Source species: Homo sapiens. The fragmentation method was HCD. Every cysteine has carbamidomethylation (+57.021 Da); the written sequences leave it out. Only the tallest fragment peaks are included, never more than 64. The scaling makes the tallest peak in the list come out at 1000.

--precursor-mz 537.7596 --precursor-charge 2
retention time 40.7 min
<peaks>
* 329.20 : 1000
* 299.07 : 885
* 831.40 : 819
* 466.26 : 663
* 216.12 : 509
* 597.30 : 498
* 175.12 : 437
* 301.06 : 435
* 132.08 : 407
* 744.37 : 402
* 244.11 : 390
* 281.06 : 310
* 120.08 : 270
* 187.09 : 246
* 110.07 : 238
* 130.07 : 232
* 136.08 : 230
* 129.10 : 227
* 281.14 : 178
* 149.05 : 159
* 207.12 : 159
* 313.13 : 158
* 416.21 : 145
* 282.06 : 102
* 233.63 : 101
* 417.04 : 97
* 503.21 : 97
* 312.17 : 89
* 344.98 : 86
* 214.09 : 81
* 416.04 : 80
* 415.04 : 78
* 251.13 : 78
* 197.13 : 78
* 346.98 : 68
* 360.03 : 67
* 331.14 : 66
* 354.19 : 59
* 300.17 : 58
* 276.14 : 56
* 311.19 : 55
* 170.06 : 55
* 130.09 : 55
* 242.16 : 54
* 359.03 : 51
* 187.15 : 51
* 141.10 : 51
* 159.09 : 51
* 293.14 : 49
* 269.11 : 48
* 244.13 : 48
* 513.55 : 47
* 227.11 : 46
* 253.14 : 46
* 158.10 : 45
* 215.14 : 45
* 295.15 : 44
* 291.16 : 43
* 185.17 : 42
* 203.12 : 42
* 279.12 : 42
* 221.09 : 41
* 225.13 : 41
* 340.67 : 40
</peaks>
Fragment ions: 175.12: y1 +R; 329.20: y3 +PG; 466.26: y4 +H; 233.63: y4++; 597.30: y5 +M; 744.37: y6 +F; 831.40: y7 +S; 416.21: y7++; 244.11: b2 +GW; 331.14: b3 +S; 158.10: y1-NH3; 311.19: y3-H2O; 312.17: y3-NH3; 313.13: b3-H2O; 216.12: a2; 269.11: internal-MH; 503.21: internal-SFMH; 110.07: imm H; 120.08: imm F; 159.09: imm W
Likeliest peptide: GWSFMHPGR (confidence 0.90)
Mods: none | Molecular formula: C49H67N15O11S | Backbone bonds with an ion: 6 of 8 | Observed mass: 1073.505 Da | Order not shown by the fragments: G1-W2, P7-G8